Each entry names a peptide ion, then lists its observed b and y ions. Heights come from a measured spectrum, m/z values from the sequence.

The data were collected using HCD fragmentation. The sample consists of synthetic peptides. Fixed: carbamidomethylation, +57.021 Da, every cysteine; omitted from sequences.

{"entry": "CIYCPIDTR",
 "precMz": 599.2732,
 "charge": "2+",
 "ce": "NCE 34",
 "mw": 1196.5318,
 "mz_values": [175.119, 274.122, 276.167, 437.185, 601.330, 761.361, 924.424],
 "intensity_values": [31, 33, 67, 9, 52, 34, 100],
 "ion": ["y1", "b2", "y2", "b3", "y5", "y6", "y7"]}

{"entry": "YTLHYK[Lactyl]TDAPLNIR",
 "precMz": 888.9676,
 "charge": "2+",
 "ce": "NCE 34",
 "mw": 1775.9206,
 "mz_values": [175.119, 265.118, 288.203, 402.246, 515.261, 612.383, 631.841, 678.325, 683.420, 700.370, 756.912, 798.447, 807.436, 878.441, 899.495, 979.488, 1094.515, 1099.611, 1165.552, 1262.674, 1399.733, 1512.817],
 "intensity_values": [23, 7, 5, 4, 29, 22, 2, 14, 76, 42, 8, 19, 3, 7, 48, 1, 9, 73, 6, 100, 21, 4],
 "ion": ["y1", "b2", "y2", "y3", "b4", "y5", "y10^2", "b5", "y6", "y11^2", "y12^2", "y7", "y13^2", "b6", "y8", "b7", "b8", "y9", "b9", "y10", "y11", "y12"]}

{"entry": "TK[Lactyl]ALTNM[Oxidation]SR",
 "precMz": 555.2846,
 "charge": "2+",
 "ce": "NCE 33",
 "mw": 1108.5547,
 "mz_values": [175.119, 262.151, 302.171, 373.208, 504.761, 523.229, 624.277, 737.361, 808.398, 848.418],
 "intensity_values": [23, 4, 44, 35, 6, 8, 31, 35, 100, 2],
 "ion": ["y1", "y2", "b2", "b3", "y8^2", "y4", "y5", "y6", "y7", "b7"]}

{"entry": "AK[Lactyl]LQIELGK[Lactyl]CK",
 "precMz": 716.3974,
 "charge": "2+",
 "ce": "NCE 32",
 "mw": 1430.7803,
 "mz_values": [147.113, 272.160, 378.219, 385.245, 403.707, 507.260, 513.303, 564.281, 626.387, 755.430, 806.408, 868.514, 1125.651],
 "intensity_values": [4, 100, 1, 25, 1, 1, 7, 10, 5, 2, 1, 1, 1],
 "ion": ["y1", "b2", "b6^2", "b3", "y6^2", "y3", "b4", "y4", "b5", "b6", "y6", "b7", "b9"]}

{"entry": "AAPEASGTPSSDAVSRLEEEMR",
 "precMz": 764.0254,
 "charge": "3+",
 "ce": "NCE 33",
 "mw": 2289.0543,
 "mz_values": [143.081, 175.119, 240.134, 306.159, 369.177, 435.202, 440.214, 527.246, 564.245, 610.309, 667.822, 693.287, 711.338, 754.854, 803.380, 806.371, 853.904, 882.415, 925.931, 961.450, 1025.971, 1074.497, 1219.610],
 "intensity_values": [2, 11, 2, 15, 6, 5, 5, 2, 4, 27, 1, 2, 10, 2, 70, 2, 13, 40, 67, 100, 44, 13, 2],
 "ion": ["b2", "y1", "b3", "y2", "b4", "y3", "b5", "b6", "y4", "y10^2", "y11^2", "y5", "y12^2", "y13^2", "y14^2", "y6", "y15^2", "y16^2", "y17^2", "y18^2", "y19^2", "y20^2", "y10"]}